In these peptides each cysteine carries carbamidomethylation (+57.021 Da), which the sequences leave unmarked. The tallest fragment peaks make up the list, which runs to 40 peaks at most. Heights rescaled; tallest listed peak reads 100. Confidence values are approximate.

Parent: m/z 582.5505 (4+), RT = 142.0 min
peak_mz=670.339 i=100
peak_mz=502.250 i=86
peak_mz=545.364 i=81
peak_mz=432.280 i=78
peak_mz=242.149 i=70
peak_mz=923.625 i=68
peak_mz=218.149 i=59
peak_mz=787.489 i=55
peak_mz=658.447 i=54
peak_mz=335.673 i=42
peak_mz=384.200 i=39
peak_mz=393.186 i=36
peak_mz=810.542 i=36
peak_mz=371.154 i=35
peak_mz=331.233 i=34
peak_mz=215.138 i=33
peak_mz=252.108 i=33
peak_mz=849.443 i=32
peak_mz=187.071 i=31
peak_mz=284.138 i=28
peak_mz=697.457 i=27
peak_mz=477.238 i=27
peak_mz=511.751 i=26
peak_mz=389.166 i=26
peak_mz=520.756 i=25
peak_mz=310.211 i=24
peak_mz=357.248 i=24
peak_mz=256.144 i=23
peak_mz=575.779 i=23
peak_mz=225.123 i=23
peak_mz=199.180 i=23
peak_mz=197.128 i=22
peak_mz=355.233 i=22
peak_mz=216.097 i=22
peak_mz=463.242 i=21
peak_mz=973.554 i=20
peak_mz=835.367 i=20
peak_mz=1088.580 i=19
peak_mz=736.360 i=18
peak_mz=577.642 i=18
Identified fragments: 670.339 b6; 502.250 b4; 545.364 y5; 432.280 y4; 218.149 y2; 787.489 y7; 658.447 y6; 335.673 b6++; 384.200 b7++; 371.154 b3-H2O; 331.233 y3; 215.138 internal LT; 252.108 b2; 187.071 internal AD; 284.138 internal PW; 477.238 b8++; 511.751 b9-H2O++; 389.166 b3; 520.756 b9++; 256.144 internal PW-CO; 575.779 b10-H2O++; 197.128 internal LT-H2O; 216.097 internal SQ; 973.554 y9; 835.367 b15++; 1088.580 y10
Ranking:
1. HNHLPAPWSQADGEELLTLAK - near certain
Modifications: none
Elemental formula: C104H159N29O32
Precursor mass error: +1.0 ppm
Share of listed intensity explained: 70%
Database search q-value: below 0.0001
Source protein: E1 ubiquitin-activating enzyme (uba1, A0A671UQN0)
Protein positions: 376-396
Protein's organism: Sparus aurata
Neutral mass: 2326.173 Da
Order taken from the database: H1-N2, P5-A6, Q10-A11, G13-E14, A20-K21

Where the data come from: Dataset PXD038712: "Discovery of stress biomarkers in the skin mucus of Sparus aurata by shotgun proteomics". This sample is of Sparus aurata origin. Experimental condition: material: skin mucus; treatment: repeated net-handling. Proteolysis was carried out with trypsin. Mass spectrometer: Q Exactive.